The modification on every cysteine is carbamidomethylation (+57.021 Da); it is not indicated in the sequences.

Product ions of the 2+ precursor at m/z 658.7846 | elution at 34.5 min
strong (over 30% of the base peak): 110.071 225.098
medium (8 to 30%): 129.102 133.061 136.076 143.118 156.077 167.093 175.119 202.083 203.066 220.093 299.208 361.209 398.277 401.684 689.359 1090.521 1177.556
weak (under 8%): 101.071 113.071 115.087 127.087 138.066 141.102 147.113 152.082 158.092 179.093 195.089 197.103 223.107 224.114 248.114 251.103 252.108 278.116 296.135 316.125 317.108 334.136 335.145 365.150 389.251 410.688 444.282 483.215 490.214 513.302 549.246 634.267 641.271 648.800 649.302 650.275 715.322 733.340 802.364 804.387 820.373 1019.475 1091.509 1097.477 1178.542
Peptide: HSQHGSVSYNSN - very high
Modified residues: none | Formula: C53H77N19O21 | Calculated monoisotopic mass: 1315.5541 Da | Bond coverage: 8 of 11 | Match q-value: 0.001 | Protein: Filaggrin (FLG, P20930) | Species: Homo sapiens | Measured neutral mass: 1315.555 Da | Stretches of unproven order: H1-S2, Q3-H4, G5-S6
Peak assignments: {"133.061": "y1+", "220.093": "y2+", "334.136": "y3+", "225.098": "b2+", "490.214": "b4+", "634.267": "b6+", "733.340": "b7+", "820.373": "b8+", "410.688": "b8++", "1097.477": "b10+", "549.246": "b10++", "202.083": "y2-H2O+", "203.066": "y2-NH3+", "316.125": "y3-H2O+", "317.108": "y3-NH3+", "335.145": "b3-H2O+", "715.322": "b7-H2O+", "802.364": "b8-H2O+", "401.684": "b8-H2O++", "483.215": "b9-H2O++", "197.103": "a2+", "650.275": "parent-NH3++", "167.093": "internal HG-CO", "195.089": "internal HG", "223.107": "internal SY-CO", "251.103": "internal SY", "278.116": "internal YN", "101.071": "Imm-Q", "110.071": "Imm-H", "136.076": "Imm-Y"}

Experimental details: In terms of species, the sample is from Homo sapiens. The sample: material: skin stratum corneum (tape strip); clinical group: actinic keratosis lesion. The proteins underwent trypsin digestion. Peptides were fragmented with HCD and the spectra were recorded on Q Exactive.